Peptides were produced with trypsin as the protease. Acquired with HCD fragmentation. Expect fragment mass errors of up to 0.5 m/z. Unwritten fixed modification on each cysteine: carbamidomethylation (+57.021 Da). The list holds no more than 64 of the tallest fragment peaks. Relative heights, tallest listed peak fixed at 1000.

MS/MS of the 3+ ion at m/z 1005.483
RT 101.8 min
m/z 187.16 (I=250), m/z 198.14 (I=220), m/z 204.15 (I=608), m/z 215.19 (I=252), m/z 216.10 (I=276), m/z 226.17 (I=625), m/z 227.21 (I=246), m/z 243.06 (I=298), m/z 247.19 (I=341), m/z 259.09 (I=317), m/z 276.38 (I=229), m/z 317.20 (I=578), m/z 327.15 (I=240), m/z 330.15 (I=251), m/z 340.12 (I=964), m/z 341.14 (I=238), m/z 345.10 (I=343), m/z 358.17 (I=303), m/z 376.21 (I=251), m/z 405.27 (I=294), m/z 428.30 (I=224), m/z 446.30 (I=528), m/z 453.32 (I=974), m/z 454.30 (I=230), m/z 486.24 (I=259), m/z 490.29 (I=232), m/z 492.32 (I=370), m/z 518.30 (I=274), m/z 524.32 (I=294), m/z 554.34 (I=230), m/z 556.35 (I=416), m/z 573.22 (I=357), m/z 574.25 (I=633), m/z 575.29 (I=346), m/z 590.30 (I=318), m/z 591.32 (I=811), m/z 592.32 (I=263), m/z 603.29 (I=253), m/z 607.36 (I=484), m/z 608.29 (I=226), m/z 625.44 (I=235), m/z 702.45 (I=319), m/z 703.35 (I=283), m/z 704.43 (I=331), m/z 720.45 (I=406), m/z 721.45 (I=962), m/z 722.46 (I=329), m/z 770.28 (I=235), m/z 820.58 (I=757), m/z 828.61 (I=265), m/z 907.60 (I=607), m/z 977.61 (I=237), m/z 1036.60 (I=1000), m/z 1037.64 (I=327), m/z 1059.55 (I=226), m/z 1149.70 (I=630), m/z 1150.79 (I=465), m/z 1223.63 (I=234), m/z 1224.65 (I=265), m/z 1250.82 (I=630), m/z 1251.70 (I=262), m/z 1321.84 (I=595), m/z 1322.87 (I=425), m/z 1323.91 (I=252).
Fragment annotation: y2 +GK = 204.15; y4 +EL = 446.30; y5 +Q = 574.25; y6 +F = 721.45; y7 +V = 820.58; y8 +S = 907.60; y9 +E = 1036.60; y10 +L = 1149.70; y11 +T = 1250.82; y12 +A = 1321.84; b2 +TN = 216.10; b3 +E = 345.10; b4 +M[+15.9949] = 492.32; b5 +V = 591.32; b6 +E = 720.45; b8 +EQ = 977.61; y2-NH3 = 187.16; y4-H2O = 428.30; b2-H2O = 198.14; b3-H2O = 327.15; b10-H2O = 1223.63; b10-NH3 = 1224.65; y3 or a3 = 317.20; b5 13C = 592.32; y6 13C = 722.46; y9 13C = 1037.64; y10 13C = 1150.79; y11 13C = 1251.70; y12 13C = 1322.87
Rank 1: TNEM[+15.9949]VEEQYTPQNLATLESVFQELGK, almost certain
Bond coverage: 16 of 25
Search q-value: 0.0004